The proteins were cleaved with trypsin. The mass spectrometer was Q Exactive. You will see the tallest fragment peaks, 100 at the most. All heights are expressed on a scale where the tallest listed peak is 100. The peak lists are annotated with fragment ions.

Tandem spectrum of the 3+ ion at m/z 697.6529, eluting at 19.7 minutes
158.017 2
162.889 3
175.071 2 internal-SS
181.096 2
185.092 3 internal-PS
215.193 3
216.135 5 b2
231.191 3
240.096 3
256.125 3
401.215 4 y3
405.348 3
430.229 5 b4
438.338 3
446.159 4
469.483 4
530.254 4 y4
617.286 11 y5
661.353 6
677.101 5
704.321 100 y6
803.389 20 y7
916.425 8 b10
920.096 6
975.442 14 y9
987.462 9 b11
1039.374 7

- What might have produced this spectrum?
  1. SKVDPSASSGAEGDVSSEREP [secure]